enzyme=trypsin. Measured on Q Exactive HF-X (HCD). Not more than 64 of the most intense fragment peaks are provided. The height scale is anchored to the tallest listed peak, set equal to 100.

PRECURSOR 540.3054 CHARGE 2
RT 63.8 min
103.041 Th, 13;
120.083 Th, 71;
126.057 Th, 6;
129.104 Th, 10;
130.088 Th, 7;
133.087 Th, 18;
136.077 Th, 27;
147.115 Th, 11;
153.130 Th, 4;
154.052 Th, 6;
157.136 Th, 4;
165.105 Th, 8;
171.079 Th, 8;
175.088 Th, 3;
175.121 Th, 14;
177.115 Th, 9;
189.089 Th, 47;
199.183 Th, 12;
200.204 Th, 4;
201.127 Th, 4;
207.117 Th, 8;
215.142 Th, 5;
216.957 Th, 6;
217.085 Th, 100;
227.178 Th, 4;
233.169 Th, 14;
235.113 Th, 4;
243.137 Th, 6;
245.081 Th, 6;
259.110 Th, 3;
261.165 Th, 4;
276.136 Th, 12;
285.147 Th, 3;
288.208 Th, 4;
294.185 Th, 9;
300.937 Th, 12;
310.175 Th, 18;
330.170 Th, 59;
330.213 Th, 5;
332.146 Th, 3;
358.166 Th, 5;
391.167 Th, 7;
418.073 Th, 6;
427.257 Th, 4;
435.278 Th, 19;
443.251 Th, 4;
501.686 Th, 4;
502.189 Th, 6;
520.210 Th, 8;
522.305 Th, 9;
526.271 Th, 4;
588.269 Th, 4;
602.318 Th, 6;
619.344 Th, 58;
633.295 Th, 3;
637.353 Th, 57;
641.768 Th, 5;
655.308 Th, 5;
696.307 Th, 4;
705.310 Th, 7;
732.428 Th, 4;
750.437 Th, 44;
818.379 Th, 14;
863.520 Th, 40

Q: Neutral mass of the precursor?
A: 1078.596 Da, where the mass equals 2 times (m/z − 1.00728).

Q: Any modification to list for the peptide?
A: Yes, the peptide bears oxidation on W5.

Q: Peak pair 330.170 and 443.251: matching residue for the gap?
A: Between the peaks lies a gap of 113.081, matching leucine or isoleucine (L/I), for which the residue mass is 113.084.

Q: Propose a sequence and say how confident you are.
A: SELLW(ox)FLR
Estimated probability: 90%

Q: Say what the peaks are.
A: imm F (120.083), y1 (175.121), a2 (189.089), int LL-CO (199.183), int EL-CO (215.142), b2 (217.085), int LL (227.178), int FL-CO (233.169), int EL (243.137), int FL (261.165), y2 (288.208), b3 (330.170), y3 (435.278), b4 (443.251), y4-H2O (619.344), y4 (637.353), y5 (750.437), y6 (863.520)